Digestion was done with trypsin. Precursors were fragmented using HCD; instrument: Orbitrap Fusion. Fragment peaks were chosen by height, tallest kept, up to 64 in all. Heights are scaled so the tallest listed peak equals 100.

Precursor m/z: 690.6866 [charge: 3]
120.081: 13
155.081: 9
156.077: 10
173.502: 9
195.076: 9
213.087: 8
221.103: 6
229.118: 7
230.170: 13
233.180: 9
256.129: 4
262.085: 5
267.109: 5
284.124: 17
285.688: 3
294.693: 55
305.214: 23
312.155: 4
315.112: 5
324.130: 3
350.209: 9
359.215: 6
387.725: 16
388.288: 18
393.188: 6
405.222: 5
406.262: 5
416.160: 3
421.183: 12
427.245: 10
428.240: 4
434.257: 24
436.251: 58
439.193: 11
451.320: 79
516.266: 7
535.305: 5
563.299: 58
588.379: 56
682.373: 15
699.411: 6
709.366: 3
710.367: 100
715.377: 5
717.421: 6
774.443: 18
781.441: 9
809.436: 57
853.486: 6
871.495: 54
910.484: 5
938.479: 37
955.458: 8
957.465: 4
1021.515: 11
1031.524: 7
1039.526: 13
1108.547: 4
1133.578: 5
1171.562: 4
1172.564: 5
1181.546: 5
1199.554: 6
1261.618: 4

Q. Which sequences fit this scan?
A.
1. [TMTpro]-EEFVETC[Carbamidomethyl]PGEHK[TMTpro] (confidence 99%)

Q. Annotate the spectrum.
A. 120.081 (immonium F); 155.081 (internal PG); 229.118 (internal VE); 262.085 (internal TC[Carbamidomethyl]); 267.109 (internal EH); 284.124 (internal PGE); 294.693 (y2 2+); 305.214 (tag ion); 315.112 (internal C[Carbamidomethyl]PG); 324.130 (internal GEH); 350.209 (y3-H2O 2+); 359.215 (y3 2+); 387.725 (y4 2+); 406.262 (a1); 416.160 (internal TC[Carbamidomethyl]PG); 421.183 (internal PGEH); 427.245 (y5-H2O 2+); 434.257 (b1); 436.251 (y5 2+); 451.320 (y1); 516.266 (y6 2+); 535.305 (a2); 563.299 (b2); 588.379 (y2); 682.373 (a3); 699.411 (y3-H2O); 710.367 (b3); 717.421 (y3); 774.443 (y4); 781.441 (a4); 809.436 (b4); 853.486 (y5-H2O); 871.495 (y5); 910.484 (a5); 938.479 (b5); 1021.515 (b6-H2O); 1031.524 (y6); 1039.526 (b6); 1171.562 (a7); 1172.564 (a7 iso1); 1181.546 (b7-H2O); 1199.554 (b7); 1261.618 (y8)

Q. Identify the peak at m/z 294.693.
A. Ion y2 2+ is the peak at m/z 294.693: the last 2 residues (HK), charge 2+.

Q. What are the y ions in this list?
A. y1, y2, y3, y4, y5, y6 and y8.